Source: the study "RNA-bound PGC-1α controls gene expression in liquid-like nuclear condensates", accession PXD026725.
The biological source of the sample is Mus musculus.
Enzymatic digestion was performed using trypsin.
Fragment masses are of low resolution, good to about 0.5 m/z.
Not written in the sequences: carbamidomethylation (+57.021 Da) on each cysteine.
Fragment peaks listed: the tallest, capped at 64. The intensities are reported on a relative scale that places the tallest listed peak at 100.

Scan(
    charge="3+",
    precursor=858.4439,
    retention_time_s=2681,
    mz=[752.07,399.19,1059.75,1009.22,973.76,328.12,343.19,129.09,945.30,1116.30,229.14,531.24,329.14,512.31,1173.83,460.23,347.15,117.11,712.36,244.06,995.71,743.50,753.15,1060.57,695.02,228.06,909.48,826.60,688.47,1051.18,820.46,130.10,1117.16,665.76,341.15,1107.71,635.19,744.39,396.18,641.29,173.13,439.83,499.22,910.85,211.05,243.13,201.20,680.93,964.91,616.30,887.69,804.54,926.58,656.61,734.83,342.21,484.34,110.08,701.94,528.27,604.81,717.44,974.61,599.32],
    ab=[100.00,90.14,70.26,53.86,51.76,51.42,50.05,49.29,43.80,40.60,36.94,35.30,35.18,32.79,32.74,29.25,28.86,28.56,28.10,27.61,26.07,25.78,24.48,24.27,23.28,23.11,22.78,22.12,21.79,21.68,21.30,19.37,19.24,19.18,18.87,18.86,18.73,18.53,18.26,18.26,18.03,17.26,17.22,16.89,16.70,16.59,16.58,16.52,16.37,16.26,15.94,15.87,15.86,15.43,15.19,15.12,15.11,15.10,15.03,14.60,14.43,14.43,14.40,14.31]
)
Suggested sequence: VQDLTAGGITDIGSERRPEATTASK, fairly high
Mods: none
Chemical formula: C106H181N33O41
Intensity explained: 32%
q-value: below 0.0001
Taxon: Mus musculus
Measured neutral mass: 2572.310 Da
Order not shown by the fragments: V1-Q2, G8-D11, I12-R17, P18-K25
Identified fragments: y1-H2O at 129.09, b2-NH3 at 211.05, b2 at 228.06, b3 at 343.19, y14++ at 752.07, y8 at 804.54, y18++ at 945.30, y19++ at 973.76, y20++ at 1009.22, y21++ at 1059.75, y22++ at 1116.30, y23++ at 1173.83